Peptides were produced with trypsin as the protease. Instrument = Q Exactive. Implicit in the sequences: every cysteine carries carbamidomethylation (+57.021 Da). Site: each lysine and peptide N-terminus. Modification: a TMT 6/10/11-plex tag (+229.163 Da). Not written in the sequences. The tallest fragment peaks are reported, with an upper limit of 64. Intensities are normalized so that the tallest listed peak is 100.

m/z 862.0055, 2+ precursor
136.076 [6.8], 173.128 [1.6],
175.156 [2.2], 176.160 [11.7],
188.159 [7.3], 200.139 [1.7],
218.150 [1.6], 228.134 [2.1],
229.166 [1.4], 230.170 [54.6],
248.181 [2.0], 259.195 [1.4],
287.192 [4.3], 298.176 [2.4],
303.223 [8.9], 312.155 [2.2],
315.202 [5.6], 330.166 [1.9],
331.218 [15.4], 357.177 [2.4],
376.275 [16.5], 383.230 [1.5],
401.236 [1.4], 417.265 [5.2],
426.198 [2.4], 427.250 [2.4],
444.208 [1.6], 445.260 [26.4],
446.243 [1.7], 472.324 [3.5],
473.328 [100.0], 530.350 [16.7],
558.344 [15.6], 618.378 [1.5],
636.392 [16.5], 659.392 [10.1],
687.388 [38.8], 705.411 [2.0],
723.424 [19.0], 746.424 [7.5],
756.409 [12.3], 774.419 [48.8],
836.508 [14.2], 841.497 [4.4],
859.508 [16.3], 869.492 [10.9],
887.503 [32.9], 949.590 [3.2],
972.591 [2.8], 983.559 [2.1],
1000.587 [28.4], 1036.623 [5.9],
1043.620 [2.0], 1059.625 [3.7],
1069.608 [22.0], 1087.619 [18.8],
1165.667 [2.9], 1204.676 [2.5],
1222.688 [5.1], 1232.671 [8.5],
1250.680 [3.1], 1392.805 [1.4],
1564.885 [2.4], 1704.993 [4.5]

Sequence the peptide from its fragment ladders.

Neutral precursor mass: 1721.996 Da, from m/z 862.0055 at charge 2+.

y ions: C-terminus first, starting mass water plus a proton (19.018):
y1 376.275: +357.257 = K(+229.16)
y2 473.328: +97.053 = P
y3 636.392: +163.064 = Y
y4 723.424: +87.032 = S
y5 836.508: +113.084 = L/I
y6 949.590: +113.082 = L/I
y7 1036.623: +87.033 = S
y8 1165.667: +129.044 = E
y10 1392.805: +227.138 = a mass that would fit A + R, or L/I + N, or Q + V
From the last y ion up to MH+: 330.20 = T with the terminal +229.16

Beginning at a proton (1.007), read the b ions from the N-terminus:
b1 331.218: +330.211 = T with the terminal +229.16
b2 445.260: +114.042 = N
b3 558.344: +113.084 = L/I
b4 687.388: +129.044 = E
b5 774.419: +87.031 = S
b6 887.503: +113.084 = L/I
b7 1000.587: +113.084 = L/I
b8 1087.619: +87.032 = S
b9 1250.680: +163.061 = Y
From the last b ion to the whole peptide (MH+, less water): 454.31 = a mass that would fit K(+229.16) + P

The spectrum is assigned to TNLESILSYPK, calculated mass 1721.997 Da. Caveat: nothing in these steps tells L from I.

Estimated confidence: 0.99
Peak identities:
  136.076 Imm-Y
  200.139 int. NL-CO
  228.134 int. NL
  230.170 cleaved tag
  303.223 a1
  312.155 int. LES-H2O
  330.166 int. LES
  331.218 b1
  357.177 int. NLE
  376.275 y1
  401.236 int. SILS
  417.265 a2
  427.250 b2-H2O
  444.208 int. NLES
  445.260 b2
  473.328 y2
  530.350 a3
  558.344 b3
  618.378 y3-H2O
  636.392 y3
  659.392 a4
  687.388 b4
  705.411 y4-H2O
  723.424 y4
  746.424 a5
  756.409 b5-H2O
  774.419 b5
  836.508 y5
  859.508 a6
  869.492 b6-H2O
  887.503 b6
  949.590 y6
  972.591 a7
  983.559 b7-NH3
  1000.587 b7
  1036.623 y7
  1059.625 a8
  1069.608 b8-H2O
  1087.619 b8
  1165.667 y8
  1222.688 a9
  1232.671 b9-H2O
  1250.680 b9
  1392.805 y10